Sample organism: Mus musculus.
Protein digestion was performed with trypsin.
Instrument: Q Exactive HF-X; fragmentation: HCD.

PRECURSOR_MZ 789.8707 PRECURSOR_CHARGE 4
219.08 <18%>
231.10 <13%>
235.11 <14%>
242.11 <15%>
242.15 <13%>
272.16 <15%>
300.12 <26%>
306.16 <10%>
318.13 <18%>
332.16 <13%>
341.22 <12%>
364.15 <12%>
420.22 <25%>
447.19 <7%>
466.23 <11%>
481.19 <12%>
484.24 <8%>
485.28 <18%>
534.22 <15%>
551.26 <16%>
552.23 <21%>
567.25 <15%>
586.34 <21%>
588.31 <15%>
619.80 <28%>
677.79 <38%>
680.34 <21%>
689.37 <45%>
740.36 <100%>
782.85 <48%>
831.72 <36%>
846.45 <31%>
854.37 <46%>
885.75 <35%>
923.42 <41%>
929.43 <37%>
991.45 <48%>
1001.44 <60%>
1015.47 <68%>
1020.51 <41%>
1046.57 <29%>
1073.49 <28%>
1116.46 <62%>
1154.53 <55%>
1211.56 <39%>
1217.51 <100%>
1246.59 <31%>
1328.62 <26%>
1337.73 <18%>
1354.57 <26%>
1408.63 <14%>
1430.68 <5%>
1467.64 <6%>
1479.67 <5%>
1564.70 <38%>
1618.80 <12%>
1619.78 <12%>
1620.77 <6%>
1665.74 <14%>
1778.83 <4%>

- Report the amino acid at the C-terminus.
  Methionine, M.

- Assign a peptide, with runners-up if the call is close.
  {"LASTEYAIYDHNITPLHTDFSGSSTERM": "near certain, 99%"}

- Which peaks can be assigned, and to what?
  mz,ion
306.16,y2
854.37,y8
1001.44,y9
1116.46,y10
1217.51,y11
1354.57,y12
677.79,y12++
1467.64,y13
1564.70,y14
782.85,y14++
1665.74,y15
1778.83,y16
1015.47,y18++
1154.53,y20++
1246.59,y22++
885.75,y23+++
991.45,y26+++
272.16,b3
484.24,b5-H2O
231.10,TE internal
235.11,YA internal
300.12,STE-H2O internal
318.13,STE internal
364.15,EYA internal
481.19,STEY internal

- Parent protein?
  Integrator complex subunit 14 (Ints14, Q8R3P6), residues 488 to 515.

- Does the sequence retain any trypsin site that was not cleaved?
  Missed cleavage count: 1; located after R27.

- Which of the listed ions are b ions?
  b3.

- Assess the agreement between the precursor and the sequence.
  The calculated m/z is 789.8699, so the error is +1.0 ppm.